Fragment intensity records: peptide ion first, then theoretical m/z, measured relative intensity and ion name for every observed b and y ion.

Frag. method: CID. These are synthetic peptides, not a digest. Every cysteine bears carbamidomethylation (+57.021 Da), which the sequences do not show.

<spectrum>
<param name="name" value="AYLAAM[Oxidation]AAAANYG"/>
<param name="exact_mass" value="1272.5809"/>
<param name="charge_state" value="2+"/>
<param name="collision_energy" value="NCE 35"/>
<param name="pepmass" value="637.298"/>
<mzs>235.108 239.103 348.192 353.146 419.229 424.183 490.266 495.220 566.257 708.339 779.376 784.329 850.413 855.367 921.450 926.404 1035.493</mzs>
<intensities>10 34 24 28 34 45 24 69 59 28 79 31 100 28 83 21 86</intensities>
<ann>"b2" "y2" "b3" "y3" "b4" "y4" "b5" "y5" "y6" "b7" "b8" "y8" "b9" "y9" "b10" "y10" "b11"</ann>
</spectrum>

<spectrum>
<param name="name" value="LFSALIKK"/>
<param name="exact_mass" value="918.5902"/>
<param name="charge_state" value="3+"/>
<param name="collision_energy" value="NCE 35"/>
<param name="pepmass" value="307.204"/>
<mzs>147.113 261.160 275.208 330.226 388.292 403.760 501.376 572.413</mzs>
<intensities>1 9 1 74 3 100 4 1</intensities>
<ann>"y1" "b2" "y2" "y6²⁺" "y3" "y7²⁺" "y4" "y5"</ann>
</spectrum>

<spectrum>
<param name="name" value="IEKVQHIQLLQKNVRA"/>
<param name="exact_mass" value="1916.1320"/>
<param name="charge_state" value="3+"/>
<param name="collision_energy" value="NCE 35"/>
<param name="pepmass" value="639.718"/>
<mzs>243.134 345.224 358.214 371.229 414.756 424.753 459.267 470.297 471.298 488.782 535.327 545.324 587.362 591.870 598.356 601.866 660.399 665.896 715.421 724.428 729.943 735.415 773.962 828.505 836.499 838.010 848.499 902.531 914.549 941.589 976.557 1069.648 1089.641 1182.732 1202.726</mzs>
<intensities>6 2 1 3 5 2 14 14 8 6 11 6 18 11 5 32 16 3 55 46 5 8 47 15 2 100 7 21 1 9 2 9 2 2 2</intensities>
<ann>"b2" "y3" "y6²⁺" "b3" "y7²⁺" "b7²⁺" "y4" "b4" "y8²⁺" "b8²⁺" "y9²⁺" "b9²⁺" "y5" "y10²⁺" "b5" "b10²⁺" "y11²⁺" "b11²⁺" "y6" "y12²⁺" "b12²⁺" "b6" "y13²⁺" "y7" "b14²⁺" "y14²⁺" "b7" "y15²⁺" "b15²⁺" "y8" "b8" "y9" "b9" "y10" "b10"</ann>
</spectrum>

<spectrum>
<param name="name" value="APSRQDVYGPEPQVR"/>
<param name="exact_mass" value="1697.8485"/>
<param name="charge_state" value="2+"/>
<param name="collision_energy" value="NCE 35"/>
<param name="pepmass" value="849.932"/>
<mzs>274.187 412.230 499.299 540.289 628.341 655.316 713.341 722.371 725.394 754.384 762.876 765.887 782.416 814.413 917.448 945.479 974.469 1044.547 1071.522 1159.574 1200.564 1287.633 1425.676 1524.744</mzs>
<intensities>1 5 83 3 1 80 2 11 11 13 2 20 27 4 14 30 11 94 2 9 100 11 3 9</intensities>
<ann>"y2" "b4" "y4" "b5" "y5" "b6" "b13²⁺" "y12²⁺" "y6" "b7" "b14²⁺" "y13²⁺" "y7" "y14²⁺" "b8" "y8" "b9" "y9" "b10" "y10" "b11" "y11" "b13" "b14"</ann>
</spectrum>

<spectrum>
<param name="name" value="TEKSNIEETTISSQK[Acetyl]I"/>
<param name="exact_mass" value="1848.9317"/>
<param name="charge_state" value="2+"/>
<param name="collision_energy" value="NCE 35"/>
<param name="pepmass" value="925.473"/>
<mzs>302.207 430.266 446.225 517.298 524.780 560.267 604.330 623.812 667.328 673.352 717.414 746.380 774.873 802.394 810.428 818.462 859.926 931.437 1032.484 1048.552 1133.532 1177.595 1246.616 1290.679 1333.648 1404.722 1420.680 1491.754 1548.739</mzs>
<intensities>11 6 2 6 2 1 44 2 2 22 14 2 2 15 6 19 27 2 22 8 13 17 100 3 13 1 5 2 12</intensities>
<ann>"y2" "y3" "b4" "y4" "y9²⁺" "b5" "y5" "b11²⁺" "b12²⁺" "b6" "y6" "y13²⁺" "b14²⁺" "b7" "y14²⁺" "y7" "b15²⁺" "b8" "b9" "y9" "b10" "y10" "b11" "y11" "b12" "y12" "b13" "y13" "b14"</ann>
</spectrum>

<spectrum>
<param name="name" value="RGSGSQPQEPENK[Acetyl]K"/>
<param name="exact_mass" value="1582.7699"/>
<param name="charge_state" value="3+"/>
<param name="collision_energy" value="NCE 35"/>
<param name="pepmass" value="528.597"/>
<mzs>287.141 317.218 329.182 335.667 358.183 393.703 399.696 431.261 445.215 464.218 506.259 560.304 573.274 577.265 634.287 657.357 719.339 786.399 798.385 914.458 927.428 1011.511</mzs>
<intensities>2 2 40 2 1 4 20 2 3 90 100 2 78 2 2 68 9 20 5 1 12 5</intensities>
<ann>"b6²⁺" "y2" "y5²⁺" "b7²⁺" "b4" "y6²⁺" "b8²⁺" "y3" "b5" "b9²⁺" "y8²⁺" "y4" "b6" "b11²⁺" "b12²⁺" "y5" "b13²⁺" "y6" "b8" "y7" "b9" "y8"</ann>
</spectrum>

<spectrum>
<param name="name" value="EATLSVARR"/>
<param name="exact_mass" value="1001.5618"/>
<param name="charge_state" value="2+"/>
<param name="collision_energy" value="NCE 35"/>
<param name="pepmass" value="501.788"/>
<mzs>175.119 201.087 294.682 302.135 331.220 351.224 401.748 402.257 414.732 415.219 437.267 588.358 601.319 701.442 802.489 828.457</mzs>
<intensities>37 5 2 7 4 13 19 9 4 9 100 9 4 5 2 33</intensities>
<ann>"y1" "b2" "y5²⁺" "b3" "y2" "y6²⁺" "y7²⁺" "y3" "b8²⁺" "b4" "y8²⁺" "y5" "b6" "y6" "y7" "b8"</ann>
</spectrum>

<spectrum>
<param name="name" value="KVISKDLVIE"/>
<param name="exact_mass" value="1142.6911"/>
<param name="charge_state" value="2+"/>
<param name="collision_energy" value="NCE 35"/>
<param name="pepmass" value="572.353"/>
<mzs>228.171 261.145 341.255 428.287 442.284 473.297 498.826 508.305 556.382 671.409 716.419 784.493 803.451 883.561 916.535 996.645 1015.603</mzs>
<intensities>2 41 4 3 7 2 31 2 4 2 2 4 5 100 15 4 9</intensities>
<ann>"b2" "y2" "b3" "b4" "b8²⁺" "y4" "b9²⁺" "y9²⁺" "b5" "b6" "y6" "b7" "y7" "b8" "y8" "b9" "y9"</ann>
</spectrum>

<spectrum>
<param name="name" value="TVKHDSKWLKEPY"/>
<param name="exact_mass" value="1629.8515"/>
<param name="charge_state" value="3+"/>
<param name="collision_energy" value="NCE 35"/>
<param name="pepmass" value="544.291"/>
<mzs>165.113 182.081 201.123 268.639 279.134 329.218 334.672 398.719 408.177 418.221 482.269 491.759 525.785 536.271 548.301 581.304 583.298 612.348 649.356 651.828 668.336 676.870 715.875 725.396 765.409 796.431 835.435 963.530 1050.562 1095.595</mzs>
<intensities>2 10 6 3 39 3 1 50 5 9 15 25 91 14 2 94 9 9 25 32 31 23 100 9 3 10 45 1 2 1</intensities>
<ann>"b3²⁺" "y1" "b2" "y4²⁺" "y2" "b3" "b6²⁺" "b7²⁺" "y3" "y6²⁺" "y7²⁺" "b8²⁺" "y8²⁺" "y4" "b9²⁺" "b5" "y9²⁺" "b10²⁺" "y5" "y10²⁺" "b6" "b11²⁺" "y11²⁺" "b12²⁺" "y12²⁺" "b7" "y6" "y7" "y8" "b9"</ann>
</spectrum>

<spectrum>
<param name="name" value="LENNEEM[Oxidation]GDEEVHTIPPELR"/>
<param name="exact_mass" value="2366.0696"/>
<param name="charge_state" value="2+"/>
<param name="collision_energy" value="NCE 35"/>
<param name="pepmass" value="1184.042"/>
<mzs>514.298 600.262 611.351 724.435 825.483 962.542 1048.389 1061.610 1062.979 1190.653 1306.474 1319.695 1405.542 1491.744 1542.601 1638.779 1643.649 1756.733</mzs>
<intensities>3 1 100 6 9 12 4 5 5 1 2 8 3 2 4 1 7 58</intensities>
<ann>"y4" "b5" "y5" "y6" "y7" "y8" "b9" "y9" "y18²⁺" "y10" "b11" "y11" "b12" "y13" "b13" "y14" "b14" "b15"</ann>
</spectrum>

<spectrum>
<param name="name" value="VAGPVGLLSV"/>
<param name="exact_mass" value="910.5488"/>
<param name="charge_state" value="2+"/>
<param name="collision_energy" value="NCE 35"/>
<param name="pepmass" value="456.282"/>
<mzs>171.113 205.118 228.134 318.202 325.187 424.255 481.277 488.308 594.361 684.429 707.445 741.451 794.477</mzs>
<intensities>8 50 17 50 8 100 8 92 67 17 75 8 50</intensities>
<ann>"b2" "y2" "b3" "y3" "b4" "b5" "b6" "y5" "b7" "y7" "b8" "y8" "b9"</ann>
</spectrum>